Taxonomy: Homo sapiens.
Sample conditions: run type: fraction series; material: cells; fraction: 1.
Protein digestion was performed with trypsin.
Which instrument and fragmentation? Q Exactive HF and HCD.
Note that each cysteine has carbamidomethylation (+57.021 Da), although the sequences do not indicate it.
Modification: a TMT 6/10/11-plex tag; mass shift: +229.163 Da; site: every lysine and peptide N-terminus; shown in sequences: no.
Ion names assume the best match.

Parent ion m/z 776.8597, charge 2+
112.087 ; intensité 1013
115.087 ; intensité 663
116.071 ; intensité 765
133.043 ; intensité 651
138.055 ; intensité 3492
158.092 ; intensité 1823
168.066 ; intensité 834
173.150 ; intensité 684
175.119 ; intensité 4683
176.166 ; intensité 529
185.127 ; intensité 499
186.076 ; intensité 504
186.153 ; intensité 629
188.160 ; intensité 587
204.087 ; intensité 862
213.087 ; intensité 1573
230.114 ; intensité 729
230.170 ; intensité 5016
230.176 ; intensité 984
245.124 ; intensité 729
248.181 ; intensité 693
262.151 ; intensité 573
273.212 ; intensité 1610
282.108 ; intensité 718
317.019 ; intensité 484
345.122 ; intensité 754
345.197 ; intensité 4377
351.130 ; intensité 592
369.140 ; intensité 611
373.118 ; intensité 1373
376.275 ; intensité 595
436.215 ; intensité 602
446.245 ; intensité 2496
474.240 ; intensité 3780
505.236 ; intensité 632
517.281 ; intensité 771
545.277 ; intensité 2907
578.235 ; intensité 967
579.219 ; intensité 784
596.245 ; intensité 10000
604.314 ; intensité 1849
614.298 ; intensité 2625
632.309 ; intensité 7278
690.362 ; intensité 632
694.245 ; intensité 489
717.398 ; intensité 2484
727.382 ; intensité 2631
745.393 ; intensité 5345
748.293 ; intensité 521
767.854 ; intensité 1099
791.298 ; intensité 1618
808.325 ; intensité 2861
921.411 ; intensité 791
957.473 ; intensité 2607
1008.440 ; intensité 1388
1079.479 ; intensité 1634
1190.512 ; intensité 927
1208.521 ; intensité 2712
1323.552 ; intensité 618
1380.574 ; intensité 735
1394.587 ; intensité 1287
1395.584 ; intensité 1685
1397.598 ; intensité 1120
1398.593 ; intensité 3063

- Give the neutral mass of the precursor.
  1551.705 Da. Working: subtract the proton mass 1.00728 from the m/z, then multiply by 2.

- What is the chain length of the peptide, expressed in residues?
  Length: 12 residues.

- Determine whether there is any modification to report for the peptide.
  No, none.

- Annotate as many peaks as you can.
  112.087 Imm-R-17
133.043 Imm-C(cam)
158.092 y1-17
175.119 y1
213.087 int PD
230.170 tag ion
245.124 y2-17
262.151 y2
345.197 b1
373.118 int PDC
436.215 y4
446.245 a2
474.240 b2
517.281 a3
545.277 b3
578.235 y5-18
579.219 y5-17
596.245 y5
604.314 a4
614.298 b4-18
632.309 b4
694.245 y6-17
717.398 a5
727.382 b5-18
745.393 b5
767.854 parent-18^2
791.298 y7-17
808.325 y7
921.411 y8
957.473 b7
1008.440 y9
1079.479 y10
1190.512 y11-18
1208.521 y11

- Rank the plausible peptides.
  DEASLPDCSSSR
Chance of being right: 0.99